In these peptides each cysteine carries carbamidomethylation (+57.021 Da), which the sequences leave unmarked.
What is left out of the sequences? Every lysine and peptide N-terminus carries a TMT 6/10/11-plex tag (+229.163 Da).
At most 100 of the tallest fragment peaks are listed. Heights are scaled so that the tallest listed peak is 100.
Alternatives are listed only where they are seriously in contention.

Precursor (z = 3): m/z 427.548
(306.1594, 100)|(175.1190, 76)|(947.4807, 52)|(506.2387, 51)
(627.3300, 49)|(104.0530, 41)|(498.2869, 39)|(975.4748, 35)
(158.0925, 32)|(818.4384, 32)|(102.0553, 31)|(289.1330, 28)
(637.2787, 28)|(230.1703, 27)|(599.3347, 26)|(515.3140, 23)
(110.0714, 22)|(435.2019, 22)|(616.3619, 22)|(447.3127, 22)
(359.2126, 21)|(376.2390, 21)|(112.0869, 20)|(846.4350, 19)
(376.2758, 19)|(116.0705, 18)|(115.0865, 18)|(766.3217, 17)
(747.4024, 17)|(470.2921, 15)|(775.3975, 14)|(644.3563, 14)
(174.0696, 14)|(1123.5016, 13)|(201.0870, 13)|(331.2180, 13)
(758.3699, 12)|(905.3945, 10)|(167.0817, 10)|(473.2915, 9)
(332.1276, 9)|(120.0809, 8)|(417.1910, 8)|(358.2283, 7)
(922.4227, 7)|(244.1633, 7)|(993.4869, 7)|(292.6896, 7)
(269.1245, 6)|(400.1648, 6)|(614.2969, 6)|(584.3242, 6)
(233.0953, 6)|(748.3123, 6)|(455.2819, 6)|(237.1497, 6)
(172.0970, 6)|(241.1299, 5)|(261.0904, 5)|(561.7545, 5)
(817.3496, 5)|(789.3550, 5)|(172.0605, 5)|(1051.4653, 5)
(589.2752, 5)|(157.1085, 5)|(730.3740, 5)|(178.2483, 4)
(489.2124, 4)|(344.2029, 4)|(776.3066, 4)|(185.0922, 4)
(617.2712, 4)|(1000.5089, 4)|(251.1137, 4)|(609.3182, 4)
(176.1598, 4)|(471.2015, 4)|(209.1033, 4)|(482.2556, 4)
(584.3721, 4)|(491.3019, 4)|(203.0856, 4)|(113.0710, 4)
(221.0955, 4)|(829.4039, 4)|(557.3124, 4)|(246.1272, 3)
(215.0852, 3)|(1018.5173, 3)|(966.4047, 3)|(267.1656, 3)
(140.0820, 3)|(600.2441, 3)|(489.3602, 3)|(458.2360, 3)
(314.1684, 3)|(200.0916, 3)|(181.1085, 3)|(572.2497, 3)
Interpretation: EREMAEMR, probability 99%
PTMs: only the fixed ones; Molecular formula: C48[13C]4H90N15[15N]O17S2; Calculated monoisotopic mass: 1279.6216 Da; Bond coverage: 7 of 7; Species: Homo sapiens; Neutral mass: 1279.622 Da
Peak assignments:
102.0553,immonium E
104.0530,immonium M
112.0869,immonium R-NH3
157.1085,y1-H2O
158.0925,y1-NH3
175.1190,y1
201.0870,internal-AE
203.0856,internal-MA
230.1703,tag ion
233.0953,internal-EM-CO
261.0904,internal-EM
289.1330,y2-NH3
306.1594,y2
314.1684,b3-NH3++
331.2180,a1
332.1276,internal-EMA
359.2126,b1
417.1910,y3-H2O
435.2019,y3
489.2124,y4-NH3
498.2869,b2-NH3
506.2387,y4
515.3140,b2
616.3619,a3
627.3300,b3-NH3
637.2787,y5
644.3563,b3
747.4024,a4
748.3123,y6-H2O
758.3699,b4-NH3
766.3217,y6
775.3975,b4
818.4384,a5
829.4039,b5-NH3
846.4350,b5
905.3945,y7-NH3
922.4227,y7
947.4807,a6
975.4748,b6

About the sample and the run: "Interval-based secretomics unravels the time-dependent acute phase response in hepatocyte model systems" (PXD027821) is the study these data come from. Species: Homo sapiens. Sample details: material: secretome (cell culture supernatant). Proteins were subjected to digestion with trypsin. Source instrument: Q Exactive.